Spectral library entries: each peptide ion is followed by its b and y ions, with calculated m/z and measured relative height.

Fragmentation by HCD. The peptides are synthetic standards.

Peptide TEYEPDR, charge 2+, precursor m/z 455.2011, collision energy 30
1) pk 175.119 38 y1
2) pk 231.098 38 b2
3) pk 387.199 51 y3
4) pk 516.241 18 y4
5) pk 679.305 100 y5
6) pk 808.347 10 y6

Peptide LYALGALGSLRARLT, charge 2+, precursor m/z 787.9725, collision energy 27
1) pk 233.150 8 y2
2) pk 277.155 40 b2
3) pk 348.192 62 b3
4) pk 389.251 5 y3
5) pk 460.288 17 y4
6) pk 461.276 7 b4
7) pk 518.297 9 b5
8) pk 589.334 25 b6
9) pk 614.380 11 y12^2
10) pk 649.899 33 y13^2
11) pk 671.901 100 b13^2
12) pk 702.419 13 b7
13) pk 728.443 69 b14^2
14) pk 731.430 13 y14^2
15) pk 759.440 26 b8
16) pk 873.526 13 y8
17) pk 1114.669 11 y11
18) pk 1115.657 16 b11

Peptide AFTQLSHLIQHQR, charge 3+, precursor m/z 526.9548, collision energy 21
1) pk 175.119 1 y1
2) pk 219.113 16 b2
3) pk 220.622 1 y3^2
4) pk 303.178 1 y2
5) pk 320.160 4 b3
6) pk 341.193 1 y5^2
7) pk 397.735 1 y6^2
8) pk 440.236 3 y3
9) pk 466.265 3 y7^2
10) pk 506.285 1 b9^2
11) pk 509.781 11 y8^2
12) pk 561.303 2 b5
13) pk 566.323 14 y9^2
14) pk 568.295 6 y4
15) pk 570.314 1 b10^2
16) pk 630.352 17 y10^2
17) pk 638.844 1 b11^2
18) pk 680.876 100 y11^2
19) pk 681.379 68 y5
20) pk 754.410 4 y12^2
21) pk 785.394 1 b7
22) pk 898.478 2 b8
23) pk 1011.562 1 b9

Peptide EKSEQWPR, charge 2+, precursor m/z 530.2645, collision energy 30
1) pk 175.119 10 y1
2) pk 258.145 5 b2
3) pk 272.172 39 y2
4) pk 345.177 4 b3
5) pk 458.251 29 y3
6) pk 465.743 22 y7^2
7) pk 474.219 1 b4
8) pk 586.310 23 y4
9) pk 602.278 1 b5
10) pk 715.352 19 y5
11) pk 788.357 1 b6
12) pk 802.384 100 y6

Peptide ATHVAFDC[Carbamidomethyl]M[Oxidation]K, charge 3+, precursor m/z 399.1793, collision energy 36
1) pk 147.113 20 y1
2) pk 294.148 28 y2
3) pk 310.151 100 b3
4) pk 409.219 48 b4
5) pk 454.179 18 y3
6) pk 480.257 22 b5
7) pk 569.206 19 y4
8) pk 716.274 3 y5
9) pk 787.311 3 y6

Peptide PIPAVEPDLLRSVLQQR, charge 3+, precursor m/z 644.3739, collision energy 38
1) pk 175.119 12 y1
2) pk 211.144 16 b2
3) pk 303.178 2 y2
4) pk 308.197 1 b3
5) pk 431.236 2 y3
6) pk 443.764 1 y7^2
7) pk 500.307 1 y8^2
8) pk 544.320 3 y4
9) pk 556.849 39 y9^2
10) pk 614.362 2 y10^2
11) pk 643.389 2 y5
12) pk 662.888 62 y11^2
13) pk 727.410 20 y12^2
14) pk 730.421 6 y6
15) pk 776.944 43 y13^2
16) pk 812.462 45 y14^2
17) pk 860.989 100 y15^2
18) pk 886.522 1 y7
19) pk 917.531 1 y16^2
20) pk 1112.690 1 y9
21) pk 1324.770 1 y11

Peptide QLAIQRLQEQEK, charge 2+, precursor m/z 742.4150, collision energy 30
1) pk 147.113 63 y1
2) pk 242.150 87 b2
3) pk 276.155 67 y2
4) pk 313.187 84 b3
5) pk 404.214 41 y3
6) pk 426.271 10 b4
7) pk 529.783 9 y8^2
8) pk 533.257 52 y4
9) pk 540.812 6 b9^2
10) pk 586.325 11 y9^2
11) pk 621.844 74 y10^2
12) pk 661.315 14 y5
13) pk 669.362 27 b11^2
14) pk 678.386 45 y11^2
15) pk 710.431 26 b6
16) pk 774.399 21 y6
17) pk 823.515 29 b7
18) pk 930.500 30 y7
19) pk 951.573 62 b8
20) pk 1058.559 70 y8
21) pk 1080.616 84 b9
22) pk 1171.643 47 y9
23) pk 1208.675 60 b10
24) pk 1242.680 100 y10
25) pk 1337.717 50 b11

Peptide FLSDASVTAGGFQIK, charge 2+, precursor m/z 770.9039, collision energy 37
1) pk 147.113 64 y1
2) pk 260.197 38 y2
3) pk 261.160 100 b2
4) pk 348.192 12 b3
5) pk 535.324 17 y4
6) pk 592.345 35 y5
7) pk 649.367 88 y6
8) pk 720.404 71 y7
9) pk 821.452 79 y8
10) pk 920.520 20 y9
11) pk 1007.552 50 y10
12) pk 1078.589 13 y11
13) pk 1280.648 18 y13
14) pk 1281.611 13 b13

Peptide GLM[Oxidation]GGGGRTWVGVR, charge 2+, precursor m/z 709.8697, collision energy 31
1) pk 171.113 24 b2
2) pk 175.119 100 y1
3) pk 318.148 15 b3
4) pk 331.209 24 y3
5) pk 430.277 11 y4
6) pk 551.299 27 y11^2
7) pk 573.280 5 b12^2
8) pk 624.817 6 y12^2
9) pk 681.359 20 y13^2
10) pk 717.404 31 y6
11) pk 1088.531 16 b11
12) pk 1101.591 5 y11
13) pk 1145.552 6 b12
14) pk 1244.620 22 b13

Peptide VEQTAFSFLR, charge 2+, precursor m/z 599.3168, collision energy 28
1) pk 175.119 10 y1
2) pk 229.118 58 b2
3) pk 288.203 8 y2
4) pk 335.190 3 y5^2
5) pk 357.177 24 b3
6) pk 370.708 1 y6^2
7) pk 421.232 2 y7^2
8) pk 435.271 15 y3
9) pk 458.225 9 b4
10) pk 485.261 15 y8^2
11) pk 522.303 54 y4
12) pk 529.262 6 b5
13) pk 549.783 3 y9^2
14) pk 669.372 90 y5
15) pk 676.330 1 b6
16) pk 740.409 69 y6
17) pk 841.457 100 y7
18) pk 969.515 91 y8
19) pk 1098.558 11 y9

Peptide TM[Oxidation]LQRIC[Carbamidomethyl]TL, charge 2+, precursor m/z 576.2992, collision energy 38
1) pk 132.102 11 y1
2) pk 233.150 11 y2
3) pk 249.090 38 b2
4) pk 323.671 11 b5^2
5) pk 362.174 6 b3
6) pk 393.180 5 y3
7) pk 646.334 20 b5
8) pk 662.365 19 y5
9) pk 759.418 5 b6
10) pk 790.424 65 y6
11) pk 903.508 100 y7
12) pk 919.449 4 b7

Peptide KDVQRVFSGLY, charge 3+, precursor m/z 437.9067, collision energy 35
1) pk 182.081 100 y1
2) pk 244.129 4 b2
3) pk 295.165 2 y2
4) pk 314.182 4 b5^2
5) pk 343.198 1 b3
6) pk 363.716 2 b6^2
7) pk 437.251 4 b7^2
8) pk 480.767 3 b8^2
9) pk 509.277 18 b9^2
10) pk 565.819 5 b10^2
11) pk 627.357 2 b5
12) pk 726.426 1 b6
13) pk 873.494 1 b7
14) pk 960.526 1 b8
15) pk 1017.548 11 b9

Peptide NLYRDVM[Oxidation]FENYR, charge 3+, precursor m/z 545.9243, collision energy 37
1) pk 175.119 51 y1
2) pk 228.134 15 b2
3) pk 331.666 2 b5^2
4) pk 338.182 26 y2
5) pk 364.672 3 y5^2
6) pk 381.201 2 b6^2
7) pk 452.225 80 y3
8) pk 547.299 5 b4
9) pk 581.268 58 y4
10) pk 623.288 11 y9^2
11) pk 662.326 30 b5
12) pk 704.819 39 y10^2
13) pk 728.336 100 y5
14) pk 761.394 21 b6
15) pk 875.372 9 y6
16) pk 908.429 7 b7
17) pk 974.440 2 y7
18) pk 1089.467 2 y8